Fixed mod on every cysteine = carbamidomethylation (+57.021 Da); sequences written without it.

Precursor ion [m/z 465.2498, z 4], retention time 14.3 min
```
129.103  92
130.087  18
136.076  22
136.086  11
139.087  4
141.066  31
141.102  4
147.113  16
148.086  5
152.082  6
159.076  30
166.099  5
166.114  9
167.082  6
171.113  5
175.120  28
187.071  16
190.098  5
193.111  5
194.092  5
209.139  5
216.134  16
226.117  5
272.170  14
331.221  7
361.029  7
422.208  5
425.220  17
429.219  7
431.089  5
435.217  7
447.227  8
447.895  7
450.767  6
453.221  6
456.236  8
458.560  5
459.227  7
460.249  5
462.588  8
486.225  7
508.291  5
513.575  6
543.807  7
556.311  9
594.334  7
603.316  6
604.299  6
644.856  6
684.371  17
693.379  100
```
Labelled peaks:
a2 159.076
y2++ 166.114
y1 175.120
b2 187.071
y2 331.221
y3-NH3 429.219
y7++ 450.767
y12+++ 462.588
y8++ 508.291
y9++ 543.807
y10++ 594.334
y11++ 644.856
y12-H2O++ 684.371
y12++ 693.379
Proposed peptide: GEASKPTTADNKVIDRR
Chance of being right: 0.99
Also possible: nothing close
Precursor mass error: -0.2 ppm | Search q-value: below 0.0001 | Protein match: Microtubule-associated protein 6 (MAP6, Q96JE9) | Residues: 342-358 | Taxon: Homo sapiens | Residues the ladder does not order: G1-E2, A3-K5, N11-D15

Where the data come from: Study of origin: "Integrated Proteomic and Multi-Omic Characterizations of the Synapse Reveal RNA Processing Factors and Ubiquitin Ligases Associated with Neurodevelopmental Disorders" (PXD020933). Organisms in this study: Homo sapiens and Mus musculus. Experimental condition: strain: hiPSC-derived induced neurons; material: induced neurons; time: 3 weeks; extract: postsynaptic density fraction. Enzyme: trypsin. Instrument used: Q Exactive. Fragmentation used: HCD.